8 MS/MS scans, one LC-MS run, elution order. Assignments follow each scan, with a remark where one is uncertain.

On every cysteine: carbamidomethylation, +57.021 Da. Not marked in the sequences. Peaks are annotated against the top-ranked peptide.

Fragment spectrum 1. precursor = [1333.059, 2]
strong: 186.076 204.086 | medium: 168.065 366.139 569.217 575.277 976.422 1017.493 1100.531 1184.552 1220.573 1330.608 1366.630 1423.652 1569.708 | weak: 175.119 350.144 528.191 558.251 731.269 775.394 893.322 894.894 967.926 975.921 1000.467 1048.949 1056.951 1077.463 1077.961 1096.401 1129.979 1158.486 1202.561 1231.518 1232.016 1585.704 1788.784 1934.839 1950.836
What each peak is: 175.119 y1 +R | 575.277 y5 | 775.394 y7 +SL | 558.251 y5-NH3 | 168.065 HexNAc-2H2O | 186.076 HexNAc-H2O | 204.086 HexNAc | 366.139 HexHexNAc | 528.191 Hex2HexNAc | 1017.493 Y0 | 1220.573 Y1 | 1366.630 Y1+Fuc | 1423.652 Y2 | 1569.708 Y2+Fuc | 1585.704 Y3
Interpretation: N[+1647.6132]QSLPSSER - 90%

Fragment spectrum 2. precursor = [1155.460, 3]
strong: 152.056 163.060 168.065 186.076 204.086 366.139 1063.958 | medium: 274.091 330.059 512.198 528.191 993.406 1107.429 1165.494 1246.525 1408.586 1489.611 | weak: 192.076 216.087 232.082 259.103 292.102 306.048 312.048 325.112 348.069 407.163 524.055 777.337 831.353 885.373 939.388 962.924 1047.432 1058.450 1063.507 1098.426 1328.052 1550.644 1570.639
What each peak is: none
Interpretation: unknown

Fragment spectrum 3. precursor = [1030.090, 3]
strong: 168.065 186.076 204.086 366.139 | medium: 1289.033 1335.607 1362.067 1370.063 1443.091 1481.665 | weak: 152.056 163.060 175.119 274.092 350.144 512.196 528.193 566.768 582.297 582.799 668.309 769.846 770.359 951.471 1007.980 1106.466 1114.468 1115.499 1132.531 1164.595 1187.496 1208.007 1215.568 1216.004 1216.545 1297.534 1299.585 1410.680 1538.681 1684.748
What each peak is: 175.119 y1 +R | 770.359 y6 | 168.065 HexNAc-2H2O | 186.076 HexNAc-H2O | 204.086 HexNAc | 366.139 HexHexNAc | 512.196 HexHexNAcFuc | 528.193 Hex2HexNAc | 566.768 Y0++ | 668.309 Y1++ | 769.846 Y2++ | 1132.531 Y0 | 1335.607 Y1 | 1481.665 Y1+Fuc | 1538.681 Y2 | 1684.748 Y2+Fuc
Interpretation: NFTVACQHR with an N-glycan of about 1956 Da, composition not settled - 90%

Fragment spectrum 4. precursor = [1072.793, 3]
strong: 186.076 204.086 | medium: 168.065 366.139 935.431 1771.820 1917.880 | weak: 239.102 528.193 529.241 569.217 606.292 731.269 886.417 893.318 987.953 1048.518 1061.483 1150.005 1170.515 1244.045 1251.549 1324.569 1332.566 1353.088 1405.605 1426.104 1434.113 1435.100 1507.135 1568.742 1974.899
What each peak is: 606.292 y5 | 935.431 y8 +PTM | 1048.518 y9 +L | 1405.605 b13-NH3 | 168.065 HexNAc-2H2O | 186.076 HexNAc-H2O | 204.086 HexNAc | 366.139 HexHexNAc | 528.193 Hex2HexNAc | 886.417 Y1++ | 987.953 Y2++ | 1150.005 Y4++ | 1568.742 Y0 | 1771.820 Y1 | 1917.880 Y1+Fuc | 1974.899 Y2 | 529.241 int. PTMAQ
Interpretation: AFN[+1647.6132]STLPTMAQMEK - 90%

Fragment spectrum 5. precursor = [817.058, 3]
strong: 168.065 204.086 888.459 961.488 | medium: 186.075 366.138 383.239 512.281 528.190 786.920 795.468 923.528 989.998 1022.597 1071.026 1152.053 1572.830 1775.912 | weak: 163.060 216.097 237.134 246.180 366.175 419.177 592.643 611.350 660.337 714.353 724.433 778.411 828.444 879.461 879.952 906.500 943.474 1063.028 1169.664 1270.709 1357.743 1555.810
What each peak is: 246.180 y2 +VK | 383.239 y3 +H | 512.281 y4 +E | 611.350 y5 +V | 724.433 y6 +L | 795.468 y7 +A | 923.528 y8 +Q | 1022.597 y9 +V | 1169.664 y10 +F | 1270.709 y11 +T | 1357.743 y12 +S | 216.097 b2 +TN | 906.500 y8-NH3 | 168.065 HexNAc-2H2O | 186.075 HexNAc-H2O | 204.086 HexNAc | 366.138 HexHexNAc | 528.190 Hex2HexNAc | 592.643 Y1+++ | 660.337 Y2+++ | 714.353 Y3+++ | 786.920 Y0++ | 888.459 Y1++ | 961.488 Y1+Fuc++ | 989.998 Y2++ | 1063.028 Y2+Fuc++ | 1071.026 Y3++ | 1152.053 Y4++ | 1572.830 Y0 | 1775.912 Y1 | 237.134 int. HV | 366.175 int. VEH
Interpretation: TN[+876.3223]STFVQALVEHVK - 90%

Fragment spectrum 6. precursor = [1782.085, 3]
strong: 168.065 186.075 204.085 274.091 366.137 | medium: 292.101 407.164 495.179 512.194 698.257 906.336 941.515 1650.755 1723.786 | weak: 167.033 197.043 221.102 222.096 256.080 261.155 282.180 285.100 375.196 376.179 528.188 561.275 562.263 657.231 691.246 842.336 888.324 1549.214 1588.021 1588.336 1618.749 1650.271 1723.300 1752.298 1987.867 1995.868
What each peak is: none
Interpretation: none found

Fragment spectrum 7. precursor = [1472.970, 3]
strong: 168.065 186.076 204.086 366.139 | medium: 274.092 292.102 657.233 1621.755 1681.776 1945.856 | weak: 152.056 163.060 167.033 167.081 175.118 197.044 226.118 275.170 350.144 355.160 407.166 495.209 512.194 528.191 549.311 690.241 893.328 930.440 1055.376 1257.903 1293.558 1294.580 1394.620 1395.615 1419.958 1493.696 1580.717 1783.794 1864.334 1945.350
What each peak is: 175.118 y1 +R | 549.311 y4 +NFL | 1293.558 y10 | 1394.620 y11 +T | 1493.696 y12 +V | 930.440 b9 | 168.065 HexNAc-2H2O | 186.076 HexNAc-H2O | 204.086 HexNAc | 366.139 HexHexNAc | 528.191 Hex2HexNAc | 1681.776 Y1++ | 1864.334 Y3++ | 1945.350 Y4++ | 1395.615 y11 13C | 1945.856 Y4++ 13C
Interpretation: LLDGDLTSDPSYFQNVTGCSNYYNFLR, glycosylated (about 1257 Da of glycan, composition uncertain) - 90%

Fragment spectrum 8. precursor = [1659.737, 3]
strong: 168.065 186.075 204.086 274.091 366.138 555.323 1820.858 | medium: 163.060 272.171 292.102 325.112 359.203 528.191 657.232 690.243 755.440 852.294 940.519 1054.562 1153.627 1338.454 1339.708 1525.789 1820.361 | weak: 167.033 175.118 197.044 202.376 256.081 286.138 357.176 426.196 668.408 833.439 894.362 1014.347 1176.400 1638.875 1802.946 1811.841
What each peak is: none
Interpretation: no confident match

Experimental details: Proteins were subjected to digestion with trypsin. The experiment used HCD for fragmentation.